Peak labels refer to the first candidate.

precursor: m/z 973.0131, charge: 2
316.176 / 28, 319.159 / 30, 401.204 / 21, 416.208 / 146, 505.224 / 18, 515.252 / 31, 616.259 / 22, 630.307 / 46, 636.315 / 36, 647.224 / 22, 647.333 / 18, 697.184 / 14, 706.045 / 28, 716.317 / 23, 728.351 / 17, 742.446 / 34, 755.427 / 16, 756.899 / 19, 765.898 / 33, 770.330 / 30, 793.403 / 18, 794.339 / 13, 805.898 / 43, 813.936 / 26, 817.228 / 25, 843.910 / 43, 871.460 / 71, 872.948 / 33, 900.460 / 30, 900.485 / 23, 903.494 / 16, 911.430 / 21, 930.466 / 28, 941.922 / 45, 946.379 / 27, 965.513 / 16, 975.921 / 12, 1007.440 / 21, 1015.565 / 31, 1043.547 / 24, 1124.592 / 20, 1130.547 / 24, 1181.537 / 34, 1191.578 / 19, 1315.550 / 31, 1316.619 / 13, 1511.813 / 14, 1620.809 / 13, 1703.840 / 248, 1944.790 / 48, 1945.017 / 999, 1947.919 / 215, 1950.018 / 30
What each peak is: parent 1945.017, y15 1703.840, y4 416.208, b15^2+ 871.460, y15-NH3^2+ 843.910, b9 1015.565, y3 319.159, y16-NH3^2+ 900.460, y8 930.466, b14^2+ 813.936, y9 1043.547, b13-NH3^2+ 756.899, y7 793.403, b7-H2O 755.427, b13-H2O 1511.813
Peptide: KIPAPEHEIHYTLPDGK
Assignment confidence: highly likely, 90%
Matched intensity: 60%
Backbone bonds with an ion: 7 of 16
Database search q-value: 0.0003
From protein: Actin-like protein 7A (Actl7a, Q9QY84)
Residues: 296-312
Neutral mass: 1944.012 Da

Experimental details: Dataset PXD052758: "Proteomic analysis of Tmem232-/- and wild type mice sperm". Organism: Mus musculus. Experimental condition: material: sperm from caudal epididymis; time: 8 weeks old; multiplexed genotypes: Tmem232 knockout and wild type. The digestion used trypsin. Measurements were performed with timsTOF Pro as the instrument. Peaks come from MaxQuant's processed lists, in which most multiply charged fragments are given as 1+.